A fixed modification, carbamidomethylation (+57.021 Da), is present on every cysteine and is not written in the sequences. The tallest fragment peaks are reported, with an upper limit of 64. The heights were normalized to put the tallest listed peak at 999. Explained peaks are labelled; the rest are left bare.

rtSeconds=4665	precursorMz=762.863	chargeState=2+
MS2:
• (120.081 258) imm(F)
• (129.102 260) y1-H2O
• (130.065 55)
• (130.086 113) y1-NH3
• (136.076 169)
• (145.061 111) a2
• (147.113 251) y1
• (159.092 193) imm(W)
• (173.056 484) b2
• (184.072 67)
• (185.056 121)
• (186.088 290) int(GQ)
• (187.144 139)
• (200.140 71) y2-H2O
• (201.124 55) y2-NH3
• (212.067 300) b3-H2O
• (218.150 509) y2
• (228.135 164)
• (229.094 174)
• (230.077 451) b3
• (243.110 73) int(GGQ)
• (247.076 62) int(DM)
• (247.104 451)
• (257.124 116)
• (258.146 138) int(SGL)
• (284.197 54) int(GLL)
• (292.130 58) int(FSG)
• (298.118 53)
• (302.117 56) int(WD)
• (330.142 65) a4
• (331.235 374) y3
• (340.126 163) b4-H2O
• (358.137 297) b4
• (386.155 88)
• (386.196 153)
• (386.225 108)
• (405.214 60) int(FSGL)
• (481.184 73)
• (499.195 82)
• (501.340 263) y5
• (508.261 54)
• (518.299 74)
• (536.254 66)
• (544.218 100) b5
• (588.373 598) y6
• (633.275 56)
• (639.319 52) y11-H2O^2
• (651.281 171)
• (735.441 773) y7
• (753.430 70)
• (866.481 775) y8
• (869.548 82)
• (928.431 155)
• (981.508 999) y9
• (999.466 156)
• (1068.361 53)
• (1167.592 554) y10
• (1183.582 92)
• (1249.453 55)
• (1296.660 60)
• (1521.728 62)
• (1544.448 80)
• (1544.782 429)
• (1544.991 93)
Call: DGGQWDMFSGLLAK
Estimated confidence: confident
Chemical formula: C68H101N17O21S | Share of listed intensity explained: 70% | Bond coverage: 11 of 13 | Observed mass: 1523.711 Da | Specificity: one end was not made by the enzyme | Stretches of unproven order: D1-G2, G10-L11

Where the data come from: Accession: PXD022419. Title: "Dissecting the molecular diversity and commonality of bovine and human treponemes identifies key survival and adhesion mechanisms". Conditions of this sample: organism: Treponema phagedenis; material: cell pellet. Proteins were digested with trypsin. What were the spectra measured on? Q Exactive.